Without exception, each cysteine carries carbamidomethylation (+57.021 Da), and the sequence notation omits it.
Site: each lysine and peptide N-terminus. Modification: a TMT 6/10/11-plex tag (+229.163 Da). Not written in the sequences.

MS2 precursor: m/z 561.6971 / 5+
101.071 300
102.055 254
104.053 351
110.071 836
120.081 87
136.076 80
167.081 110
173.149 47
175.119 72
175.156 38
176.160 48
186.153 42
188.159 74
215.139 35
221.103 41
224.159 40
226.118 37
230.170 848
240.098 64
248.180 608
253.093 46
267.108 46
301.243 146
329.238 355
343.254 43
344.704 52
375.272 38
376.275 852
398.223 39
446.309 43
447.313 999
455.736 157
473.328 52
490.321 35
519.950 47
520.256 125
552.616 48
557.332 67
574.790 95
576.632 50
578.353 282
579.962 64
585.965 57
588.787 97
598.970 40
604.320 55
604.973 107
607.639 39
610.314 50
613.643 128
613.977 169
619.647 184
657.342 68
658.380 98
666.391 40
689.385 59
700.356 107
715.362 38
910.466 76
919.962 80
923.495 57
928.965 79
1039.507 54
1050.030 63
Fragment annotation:
y1 +K: 376.275
y2 +A: 447.313
y2++: 224.159
y3 +M: 578.353
b1 +V: 329.238
b3 +PM: 557.332
b4 +T: 658.380
b5++ +H: 398.223
b6 +D: 910.466
b6++: 455.736
b7 +E: 1039.507
b7++: 520.256
b8++ +H: 588.787
b10++ +PR: 715.362
b13+++ +PQT: 585.965
b14++ +T: 928.965
b14+++: 619.647
b15+++ +L: 657.342
b16++ +E: 1050.030
b16+++: 700.356
y4-NH3: 689.385
b14-H2O++: 919.962
a1: 301.243
int TL: 215.139
int PQ: 226.118
int HD: 253.093
int EH: 267.108
imm Q: 101.071
imm E: 102.055
imm M: 104.053
imm H: 110.071
cleaved tag: 230.170
Proposed sequence: VPMTHDEHPRPQTTLEQMAK
Confidence: very strong
Modifications: only the fixed ones
Formula: C115[13C]8H200N32[15N]2O36S2
Calculated mass: 2803.4515 Da
Precursor mass error: -0.8 ppm
Intensity explained: 73%
Bond coverage: 15 of 19
Source protein: Acetyl-CoA acyltransferase 2 (ACAA2, A0A669BQU6)
Location: 223-242
Organism: Oreochromis niloticus
Observed mass: 2803.449 Da
Order not shown by the fragments: P2-M3, P9-R10, P11-T13

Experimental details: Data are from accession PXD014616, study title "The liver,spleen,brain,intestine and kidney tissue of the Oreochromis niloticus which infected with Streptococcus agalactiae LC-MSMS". The origin of the sample is Oreochromis niloticus niloticus. Experimental condition: fraction: 10. The digestion used trypsin. Which instrument and fragmentation? Q Exactive and HCD.